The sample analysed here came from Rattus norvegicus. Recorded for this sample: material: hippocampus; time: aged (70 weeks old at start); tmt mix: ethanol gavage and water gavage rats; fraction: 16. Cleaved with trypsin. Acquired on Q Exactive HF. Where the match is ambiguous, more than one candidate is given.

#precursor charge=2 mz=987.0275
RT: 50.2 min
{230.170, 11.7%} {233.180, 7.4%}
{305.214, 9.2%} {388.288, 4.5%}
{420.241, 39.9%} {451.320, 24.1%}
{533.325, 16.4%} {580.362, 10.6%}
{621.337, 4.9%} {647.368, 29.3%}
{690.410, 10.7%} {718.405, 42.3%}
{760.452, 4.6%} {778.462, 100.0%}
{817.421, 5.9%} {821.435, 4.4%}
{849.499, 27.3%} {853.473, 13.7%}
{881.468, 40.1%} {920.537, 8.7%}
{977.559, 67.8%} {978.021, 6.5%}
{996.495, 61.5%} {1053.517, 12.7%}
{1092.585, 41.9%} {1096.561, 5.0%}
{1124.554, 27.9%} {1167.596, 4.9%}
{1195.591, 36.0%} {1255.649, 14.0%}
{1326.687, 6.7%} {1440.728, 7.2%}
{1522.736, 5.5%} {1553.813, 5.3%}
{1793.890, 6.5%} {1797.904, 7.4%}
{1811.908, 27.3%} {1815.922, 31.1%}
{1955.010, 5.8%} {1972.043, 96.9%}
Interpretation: [+304.2071]-DINAYN[+0.9840]GAAPTEK[+304.2071]
Match confidence: 99%
PTMs: a TMTpro tag on the N-terminus, deamidation on N6 and a TMTpro tag on K13
Precursor error: +0.3 ppm
Explained intensity: 76%
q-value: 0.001
Precursor neutral mass: 1972.040 Da
Stretches of unproven order: P10-T11
Fragment ions: 305.214 = whole tag, 420.241 = b1, 451.320 = y1, 533.325 = b2, 580.362 = y2, 647.368 = b3, 690.410 = a4, 718.405 = b4, 760.452 = y4-H2O, 778.462 = y4, 849.499 = y5, 853.473 = a5, 881.468 = b5, 920.537 = y6, 977.559 = y7, 978.021 = p-H2O^2, 996.495 = b6, 1053.517 = b7, 1092.585 = y8, 1096.561 = a8, 1124.554 = b8, 1167.596 = a9, 1195.591 = b9, 1255.649 = y9, 1326.687 = y10, 1440.728 = y11, 1522.736 = b12, 1553.813 = y12